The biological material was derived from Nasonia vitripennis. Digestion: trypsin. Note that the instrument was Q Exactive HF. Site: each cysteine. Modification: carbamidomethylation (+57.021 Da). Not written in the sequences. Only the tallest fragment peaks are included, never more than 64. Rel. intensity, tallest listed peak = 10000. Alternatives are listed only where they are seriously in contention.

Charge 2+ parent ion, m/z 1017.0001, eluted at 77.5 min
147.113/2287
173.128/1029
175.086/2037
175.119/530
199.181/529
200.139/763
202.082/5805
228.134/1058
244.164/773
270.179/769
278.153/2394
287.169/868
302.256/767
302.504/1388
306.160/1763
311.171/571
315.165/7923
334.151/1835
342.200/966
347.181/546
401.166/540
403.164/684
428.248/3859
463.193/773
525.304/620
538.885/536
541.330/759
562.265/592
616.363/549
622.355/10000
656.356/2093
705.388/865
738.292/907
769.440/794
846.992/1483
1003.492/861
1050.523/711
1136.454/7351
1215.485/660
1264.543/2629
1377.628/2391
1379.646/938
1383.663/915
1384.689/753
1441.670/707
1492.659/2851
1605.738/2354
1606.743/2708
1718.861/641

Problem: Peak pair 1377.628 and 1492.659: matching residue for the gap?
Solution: The spacing comes out at 115.031. That corresponds to aspartate (D), residue mass 115.027.

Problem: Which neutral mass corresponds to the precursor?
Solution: 2031.986 Da, from (m/z − 1.00728) × 2.

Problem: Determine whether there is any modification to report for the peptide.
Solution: No, none to report.

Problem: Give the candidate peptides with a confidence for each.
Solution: SNIILDIKPWDDETDMK
Certainty: 0.99

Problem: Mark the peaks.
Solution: b3 (315.17); y9 (1136.45); b2 (202.08); b4 (428.25); y12 (1492.66); y13 isotope (1606.74); y10 (1264.54); y2 (278.15); y11 (1377.63); y13 (1605.74); y1 (147.11); b6 (656.36); int. NI (228.13); int. ILD (342.20); y6 (738.29); a3 (287.17); b7 (769.44); int. NI-CO (200.14); b5 (541.33)

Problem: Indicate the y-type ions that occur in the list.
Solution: y1, y2, y6, y9, y10, y11, y12 and y13.

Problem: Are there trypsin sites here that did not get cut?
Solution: Missed cleavages: none.